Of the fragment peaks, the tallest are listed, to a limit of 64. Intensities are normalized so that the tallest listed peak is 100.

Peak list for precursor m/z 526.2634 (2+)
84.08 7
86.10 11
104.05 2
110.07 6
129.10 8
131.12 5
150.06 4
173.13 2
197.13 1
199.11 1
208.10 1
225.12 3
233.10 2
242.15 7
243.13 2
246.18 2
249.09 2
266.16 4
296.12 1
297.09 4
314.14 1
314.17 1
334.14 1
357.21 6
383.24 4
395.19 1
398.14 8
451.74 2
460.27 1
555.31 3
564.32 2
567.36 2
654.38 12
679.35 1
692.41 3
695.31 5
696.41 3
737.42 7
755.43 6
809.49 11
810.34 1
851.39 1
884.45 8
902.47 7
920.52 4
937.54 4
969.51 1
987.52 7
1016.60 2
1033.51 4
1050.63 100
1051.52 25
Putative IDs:
1. KIDPTVTM[+15.9949]M: near certain, 99%
Elemental formula: C44H78N10O15S2 | Monoisotopic mass: 1050.5090 Da | Error: +3.1 ppm | Share of listed intensity explained: 39% | Bonds covered: 6 of 8 | Species: Homo sapiens | Neutral mass: 1050.512 Da | Residues the ladder does not order: K1-I2, P4-T5
Explained peaks:
- Imm-K-NH3, 84.08
- Imm-L/I, 86.10
- Imm-M, 104.05
- y1, 150.06
- y2-CH4SO, 233.10
- internal DPT-H2O, 296.12
- y2, 297.09
- internal DPT, 314.14
- y3-CH4SO, 334.14
- b3, 357.21
- y3, 398.14
- b8²⁺, 451.74
- b5, 555.31
- b6, 654.38
- y6, 695.31
- b7-H2O, 737.42
- b7, 755.43
- y7, 810.34
- b8-H2O, 884.45
- b8, 902.47
- prec, 1051.52
Probably co-isolated: LQLEAIHKV (2+), giving b2 242.15, y2 246.18, y3 383.24, y5 567.36, y6 696.41, y7 809.49, y8 937.54

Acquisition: The sample was taken from Homo sapiens. Experimental condition: run type: fraction series; strain: SK-N-MC expressing HLA-A*02:01; material: cells; health: Ewing sarcoma; treatment: untreated; extract: HLA class I peptides (bb7.2 immunoprecipitation); fraction: 9. The peptides were not produced by a protease digestion step. Analysis was carried out on Orbitrap Fusion.